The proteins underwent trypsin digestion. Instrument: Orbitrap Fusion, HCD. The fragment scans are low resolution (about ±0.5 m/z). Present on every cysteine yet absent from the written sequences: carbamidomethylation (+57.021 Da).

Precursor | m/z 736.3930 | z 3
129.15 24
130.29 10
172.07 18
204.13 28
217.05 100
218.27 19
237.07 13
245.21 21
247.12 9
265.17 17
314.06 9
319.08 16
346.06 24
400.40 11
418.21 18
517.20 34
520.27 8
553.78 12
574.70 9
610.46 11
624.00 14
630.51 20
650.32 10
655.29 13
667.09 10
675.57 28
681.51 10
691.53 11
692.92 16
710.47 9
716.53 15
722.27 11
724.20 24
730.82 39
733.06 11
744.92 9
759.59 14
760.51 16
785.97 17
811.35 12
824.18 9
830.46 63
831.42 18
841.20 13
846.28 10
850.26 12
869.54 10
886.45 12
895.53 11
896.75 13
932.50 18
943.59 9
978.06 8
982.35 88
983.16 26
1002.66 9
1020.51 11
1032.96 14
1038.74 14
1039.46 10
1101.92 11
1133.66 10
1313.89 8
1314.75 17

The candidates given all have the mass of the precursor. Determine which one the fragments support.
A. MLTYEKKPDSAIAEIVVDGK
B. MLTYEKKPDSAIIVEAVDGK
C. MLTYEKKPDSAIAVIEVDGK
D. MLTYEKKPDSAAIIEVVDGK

A, peptide MLTYEKKPDSAIAEIVVDGK. Matched b and y ions by option: 19 for A, 15 for B, 17 for C and 17 for D.

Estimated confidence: confident
Fragment matches:
- y2 +GK, 204.13
- y3 +D, 319.08
- y4 +V, 418.21
- y5 +V, 517.20
- y7 +EI, 759.59
- y8 +A, 830.46
- y9 +I, 943.59
- y16 2+, 850.26
- y18 2+ +TY, 982.35
- y18 3+, 655.29
- y19 2+ +L, 1038.74
- y19 3+, 692.92
- b2 +ML, 245.21
- b3 +T, 346.06
- b9 2+, 553.78
- b15 2+, 846.28
- b16 2+ +V, 895.53
- b18 2+ +VD, 1002.66
- y1-H2O, 129.15
- b11-H2O 2+, 624.00
- a2, 217.05
- y6 or b17 3+, 630.51
- prec-H2O 3+, 730.82
- y8 iso1, 831.42